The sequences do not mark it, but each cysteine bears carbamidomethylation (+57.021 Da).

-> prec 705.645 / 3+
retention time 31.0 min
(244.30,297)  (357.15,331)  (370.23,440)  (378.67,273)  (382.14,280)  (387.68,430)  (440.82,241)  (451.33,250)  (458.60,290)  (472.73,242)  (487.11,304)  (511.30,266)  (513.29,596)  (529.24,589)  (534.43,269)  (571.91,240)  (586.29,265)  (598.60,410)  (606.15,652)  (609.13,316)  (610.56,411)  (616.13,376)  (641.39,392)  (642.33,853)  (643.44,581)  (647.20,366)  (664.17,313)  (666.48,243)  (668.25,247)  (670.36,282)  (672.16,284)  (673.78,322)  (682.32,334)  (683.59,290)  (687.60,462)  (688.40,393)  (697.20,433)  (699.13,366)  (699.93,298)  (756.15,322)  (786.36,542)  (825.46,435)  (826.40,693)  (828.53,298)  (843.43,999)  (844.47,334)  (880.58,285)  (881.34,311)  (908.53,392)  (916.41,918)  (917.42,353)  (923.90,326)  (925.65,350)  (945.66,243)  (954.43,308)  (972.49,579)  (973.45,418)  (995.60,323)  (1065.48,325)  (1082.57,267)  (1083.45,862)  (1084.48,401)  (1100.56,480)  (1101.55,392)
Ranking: {"DHEFINCVQEGSGETHQK": "99%"}
Modifications: only the fixed ones
Chemical formula: C87H131N27O33S
Calculated mass: 2113.9123 Da
Bond coverage: 9 of 17
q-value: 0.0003
Neutral mass: 2113.913 Da
Fragment assignments: 378.67: b6 2+, 382.14: b3, 458.60: b7 2+, 487.11: y9 2+, 511.30: b4-H2O, 513.29: y4, 529.24: b4, 642.33: y5 or b5, 786.36: y7, 843.43: y8, 844.47: y8 isotope, 916.41: b7, 917.42: b7 isotope, 972.49: y9, 973.45: y9 isotope, 1100.56: y10, 1101.55: y10 isotope

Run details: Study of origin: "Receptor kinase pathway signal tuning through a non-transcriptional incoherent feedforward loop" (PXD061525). Species of origin: Arabidopsis thaliana. Sample conditions: treatment: CLE45 peptide; material: roots; dose: 20 nM; time: 3 h treatment; extract: anti-GFP immunoprecipitate, gel lane 15-250 kDa. Digestion protease: trypsin. For these measurements the instrument was Orbitrap Fusion. Fragment masses are of low resolution, good to about 0.5 m/z.